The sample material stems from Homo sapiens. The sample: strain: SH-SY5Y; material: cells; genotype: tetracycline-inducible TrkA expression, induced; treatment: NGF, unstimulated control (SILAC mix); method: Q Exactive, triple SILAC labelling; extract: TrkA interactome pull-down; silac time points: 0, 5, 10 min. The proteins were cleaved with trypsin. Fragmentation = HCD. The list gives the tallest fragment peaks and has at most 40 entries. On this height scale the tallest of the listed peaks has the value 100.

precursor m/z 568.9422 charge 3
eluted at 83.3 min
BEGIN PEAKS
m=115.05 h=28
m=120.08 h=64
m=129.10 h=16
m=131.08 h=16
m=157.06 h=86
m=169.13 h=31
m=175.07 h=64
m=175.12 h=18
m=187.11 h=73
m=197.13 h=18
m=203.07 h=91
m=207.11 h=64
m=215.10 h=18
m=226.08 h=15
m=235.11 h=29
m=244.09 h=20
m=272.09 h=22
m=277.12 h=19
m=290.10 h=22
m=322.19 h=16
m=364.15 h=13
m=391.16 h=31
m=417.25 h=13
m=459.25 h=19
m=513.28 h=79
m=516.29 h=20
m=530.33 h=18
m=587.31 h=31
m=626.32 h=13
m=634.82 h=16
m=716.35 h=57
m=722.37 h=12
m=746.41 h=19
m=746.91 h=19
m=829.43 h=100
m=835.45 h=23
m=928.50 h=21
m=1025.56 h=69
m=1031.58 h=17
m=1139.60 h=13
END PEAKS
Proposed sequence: SDSFENPVLQ[+0.9840]QHFR, probability 98%
Modified residues: deamidation on Q10; Formula: C75H109N21O25; Intensity explained: 72%; Bond coverage: 12 of 13; Protein: X-ray repair cross-complementing protein 6 (XRCC6, P12956); Protein positions: 475-488; Protein's organism: Homo sapiens; Neutral mass: 1703.805 Da; Residues whose order the peaks leave open: S1-D2
Fragment ions: y1 at 175.12 | y2 at 322.19 | y3 at 459.25 | y4 at 587.31 | y5 at 716.35 | y6 at 829.43 | y7 at 928.50 | y8 at 1025.56 | y8 2+ at 513.28 | y9 at 1139.60 | y10 2+ at 634.82 | b2 at 203.07 | b3 at 290.10 | y10-NH3 2+ at 626.32 | b3-H2O at 272.09 | a2 at 175.07 | int PV-CO at 169.13 | int PV at 197.13 | int SF-CO at 207.11 | int EN-H2O at 226.08 | int SF at 235.11 | int EN at 244.09 | int FE at 277.12 | int SFE at 364.15 | int FEN at 391.16 | imm F at 120.08